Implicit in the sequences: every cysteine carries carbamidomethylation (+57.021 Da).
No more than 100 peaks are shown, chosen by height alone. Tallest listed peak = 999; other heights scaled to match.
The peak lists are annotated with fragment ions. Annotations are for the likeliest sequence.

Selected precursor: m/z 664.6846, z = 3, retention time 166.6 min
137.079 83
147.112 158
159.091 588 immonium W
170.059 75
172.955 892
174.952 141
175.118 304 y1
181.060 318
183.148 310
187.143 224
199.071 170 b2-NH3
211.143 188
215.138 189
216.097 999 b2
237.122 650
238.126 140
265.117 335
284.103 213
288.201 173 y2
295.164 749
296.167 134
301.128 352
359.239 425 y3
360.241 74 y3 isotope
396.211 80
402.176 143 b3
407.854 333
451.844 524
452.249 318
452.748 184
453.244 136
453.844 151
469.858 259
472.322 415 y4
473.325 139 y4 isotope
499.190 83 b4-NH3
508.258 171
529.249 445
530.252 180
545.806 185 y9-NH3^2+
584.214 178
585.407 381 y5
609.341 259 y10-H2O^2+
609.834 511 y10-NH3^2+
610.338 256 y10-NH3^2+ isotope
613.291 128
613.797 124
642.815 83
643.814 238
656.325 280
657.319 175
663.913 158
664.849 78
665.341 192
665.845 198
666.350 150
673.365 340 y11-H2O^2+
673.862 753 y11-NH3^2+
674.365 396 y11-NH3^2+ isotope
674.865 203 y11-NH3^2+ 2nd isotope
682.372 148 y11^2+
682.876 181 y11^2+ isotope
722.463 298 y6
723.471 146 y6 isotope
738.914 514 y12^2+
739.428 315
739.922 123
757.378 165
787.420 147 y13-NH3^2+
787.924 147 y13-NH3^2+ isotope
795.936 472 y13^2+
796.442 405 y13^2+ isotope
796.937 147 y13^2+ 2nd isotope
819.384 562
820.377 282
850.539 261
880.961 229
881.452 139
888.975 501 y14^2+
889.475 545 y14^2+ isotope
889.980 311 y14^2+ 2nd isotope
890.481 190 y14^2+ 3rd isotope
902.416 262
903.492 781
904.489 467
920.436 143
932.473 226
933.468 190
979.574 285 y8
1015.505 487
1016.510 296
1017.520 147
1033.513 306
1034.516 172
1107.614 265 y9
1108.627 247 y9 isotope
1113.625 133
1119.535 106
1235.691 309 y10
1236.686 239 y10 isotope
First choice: SQWNLQQQEQHLLALR
Probability correct: 99%
Close rivals: none
Modified residues: none | Formula: C87H138N28O26 | Protein match: Calcium homeostasis endoplasmic reticulum protein (CHERP, Q8IWX8) | Measured neutral mass: 1991.032 Da

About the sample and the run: The material is from Homo sapiens. Sample conditions: strain: K562; treatment: none (nuclear proteome); extract: nuclear extract, FASP digest; method: label-free, UPS2 spike-in. Note that fragmentation was by HCD.